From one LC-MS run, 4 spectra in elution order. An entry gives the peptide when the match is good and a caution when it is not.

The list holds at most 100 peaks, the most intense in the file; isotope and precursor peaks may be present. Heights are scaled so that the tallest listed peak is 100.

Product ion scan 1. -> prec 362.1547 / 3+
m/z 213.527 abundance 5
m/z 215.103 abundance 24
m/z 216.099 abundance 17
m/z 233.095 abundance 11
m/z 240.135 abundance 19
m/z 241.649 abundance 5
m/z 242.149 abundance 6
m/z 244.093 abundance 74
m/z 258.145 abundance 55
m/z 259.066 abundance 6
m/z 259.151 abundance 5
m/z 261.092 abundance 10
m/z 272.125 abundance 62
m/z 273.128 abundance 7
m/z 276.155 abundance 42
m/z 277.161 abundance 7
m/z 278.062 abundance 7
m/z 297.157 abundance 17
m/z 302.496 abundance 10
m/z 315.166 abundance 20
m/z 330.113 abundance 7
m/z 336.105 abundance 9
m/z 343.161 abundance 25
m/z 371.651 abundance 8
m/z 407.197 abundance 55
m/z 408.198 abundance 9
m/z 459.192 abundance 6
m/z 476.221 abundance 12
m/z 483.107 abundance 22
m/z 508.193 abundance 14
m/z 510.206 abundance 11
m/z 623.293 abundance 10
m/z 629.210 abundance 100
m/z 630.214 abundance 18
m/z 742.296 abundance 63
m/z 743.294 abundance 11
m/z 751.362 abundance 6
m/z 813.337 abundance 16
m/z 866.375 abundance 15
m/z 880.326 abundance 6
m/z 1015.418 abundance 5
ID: VDGALC(+119.00)MEK
ID confidence: probable
Close rivals: none in contention
Molecular formula: C42H73N11O16S3
Monoisotopic mass: 1083.4399 Da
Matched intensity: 79%
Cleavages seen: 6 of 8
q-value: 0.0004
Organism: Homo sapiens
Ions assigned: 215.103 b2 | 233.095 int(ME-CO) | 242.149 int(GAL) | 244.093 int(DGA) | 258.145 y2-H2O | 259.151 y2-H2O isotope | 261.092 int(ME) | 272.125 b3 | 273.128 b3 isotope | 276.155 y2 | 277.161 y2 isotope | 315.166 a4 | 336.105 int(LC(+119.00)) | 343.161 b4 | 371.651 y5 2+ | 407.197 y3 | 408.198 y3 isotope | 483.107 int(C(+119.00)ME) | 629.210 y4 | 630.214 y4 isotope | 742.296 y5 | 743.294 y5 isotope | 813.337 y6

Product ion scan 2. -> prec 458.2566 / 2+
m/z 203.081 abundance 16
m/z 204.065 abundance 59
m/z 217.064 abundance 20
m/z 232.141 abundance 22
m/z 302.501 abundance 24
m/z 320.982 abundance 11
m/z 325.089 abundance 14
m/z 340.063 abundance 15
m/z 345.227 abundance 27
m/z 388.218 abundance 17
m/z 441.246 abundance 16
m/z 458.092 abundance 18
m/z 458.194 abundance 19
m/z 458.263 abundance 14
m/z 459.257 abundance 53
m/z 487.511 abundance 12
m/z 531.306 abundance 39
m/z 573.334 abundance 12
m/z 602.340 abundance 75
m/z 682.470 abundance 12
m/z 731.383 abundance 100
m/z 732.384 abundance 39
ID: ALEAWLGR
ID confidence: secure
Close rivals: none in contention
Molecular formula: C42H66N12O11
Monoisotopic mass: 914.4974 Da
Matched intensity: 48%
Cleavages seen: 5 of 7
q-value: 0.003
Organism: Homo sapiens
Cleavage: one end was not made by the enzyme
Ions assigned: 232.141 y2 | 345.227 y3 | 531.306 y4 | 602.340 y5 | 731.383 y6 | 732.384 y6 isotope

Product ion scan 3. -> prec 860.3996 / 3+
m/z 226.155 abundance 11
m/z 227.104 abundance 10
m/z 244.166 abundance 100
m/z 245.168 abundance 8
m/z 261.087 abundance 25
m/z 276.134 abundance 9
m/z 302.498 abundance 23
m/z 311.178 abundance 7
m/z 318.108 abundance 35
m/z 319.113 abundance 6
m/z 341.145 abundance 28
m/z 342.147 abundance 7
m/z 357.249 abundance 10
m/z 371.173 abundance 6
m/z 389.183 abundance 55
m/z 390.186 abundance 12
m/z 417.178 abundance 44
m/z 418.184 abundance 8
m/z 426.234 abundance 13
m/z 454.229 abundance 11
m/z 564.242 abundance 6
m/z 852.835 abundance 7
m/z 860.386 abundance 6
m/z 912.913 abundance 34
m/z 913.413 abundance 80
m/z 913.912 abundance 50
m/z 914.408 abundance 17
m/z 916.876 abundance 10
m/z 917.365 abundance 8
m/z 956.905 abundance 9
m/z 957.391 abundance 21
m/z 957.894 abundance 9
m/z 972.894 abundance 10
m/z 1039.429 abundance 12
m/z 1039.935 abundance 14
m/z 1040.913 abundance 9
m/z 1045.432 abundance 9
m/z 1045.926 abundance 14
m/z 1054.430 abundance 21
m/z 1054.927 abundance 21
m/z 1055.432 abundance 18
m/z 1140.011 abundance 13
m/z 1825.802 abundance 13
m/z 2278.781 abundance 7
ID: no reliable match

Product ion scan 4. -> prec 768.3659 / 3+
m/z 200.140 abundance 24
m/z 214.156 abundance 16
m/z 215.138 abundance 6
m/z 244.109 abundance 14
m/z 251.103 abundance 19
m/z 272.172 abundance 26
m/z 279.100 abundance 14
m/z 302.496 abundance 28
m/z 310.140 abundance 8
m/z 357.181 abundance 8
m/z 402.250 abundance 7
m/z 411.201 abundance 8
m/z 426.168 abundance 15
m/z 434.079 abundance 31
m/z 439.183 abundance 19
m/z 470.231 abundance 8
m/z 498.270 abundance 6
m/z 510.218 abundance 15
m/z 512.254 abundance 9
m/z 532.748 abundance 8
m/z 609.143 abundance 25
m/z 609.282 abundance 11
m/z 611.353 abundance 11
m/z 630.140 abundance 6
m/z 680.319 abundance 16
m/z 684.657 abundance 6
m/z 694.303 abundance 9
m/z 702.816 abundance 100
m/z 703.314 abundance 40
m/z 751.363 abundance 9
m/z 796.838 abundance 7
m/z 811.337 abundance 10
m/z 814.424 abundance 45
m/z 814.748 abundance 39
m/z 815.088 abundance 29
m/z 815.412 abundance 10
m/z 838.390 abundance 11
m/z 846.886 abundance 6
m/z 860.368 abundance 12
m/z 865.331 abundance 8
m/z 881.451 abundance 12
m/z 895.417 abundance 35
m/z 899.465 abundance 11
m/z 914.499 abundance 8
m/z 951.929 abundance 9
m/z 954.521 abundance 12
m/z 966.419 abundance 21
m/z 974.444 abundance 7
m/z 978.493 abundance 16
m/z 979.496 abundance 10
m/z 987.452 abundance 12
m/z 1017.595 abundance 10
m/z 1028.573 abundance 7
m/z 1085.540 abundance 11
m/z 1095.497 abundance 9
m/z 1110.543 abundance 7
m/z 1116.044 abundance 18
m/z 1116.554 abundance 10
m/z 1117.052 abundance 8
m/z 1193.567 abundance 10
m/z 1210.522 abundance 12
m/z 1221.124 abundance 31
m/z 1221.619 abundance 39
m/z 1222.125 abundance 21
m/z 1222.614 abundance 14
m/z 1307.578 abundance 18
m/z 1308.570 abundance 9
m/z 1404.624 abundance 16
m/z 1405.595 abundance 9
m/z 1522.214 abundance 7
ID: QIWTLEQPPDEAGSAAVC(+119.00)LR
ID confidence: probable
Close rivals: none in contention
Molecular formula: C98H155N27O33S2
Monoisotopic mass: 2302.0722 Da
Matched intensity: 35%
Cleavages seen: 10 of 19
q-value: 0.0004
Organism: Homo sapiens
Ions assigned: 214.156 a2 | 310.140 int(PPD) | 411.201 b3-NH3 | 439.183 int(PPDE) | 510.218 y3 | 512.254 b4-NH3 | 609.282 y4 | 680.319 y5 | 694.303 y13-NH3 2+ | 702.816 y13 2+ | 703.314 y13 2+ isotope | 751.363 y6 | 838.390 y7 | 881.451 b7-H2O | 895.417 y8 | 899.465 b7 | 1095.497 y10 | 1210.522 y11 | 1307.578 y12 | 1308.570 y12 isotope | 1404.624 y13

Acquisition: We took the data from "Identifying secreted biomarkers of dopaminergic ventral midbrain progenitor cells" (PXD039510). Organism: Homo sapiens. Recorded for this sample: method: label-free LC-MS/MS, Q Exactive HF-X. The proteins were cleaved with trypsin. How were the ions fragmented? By HCD.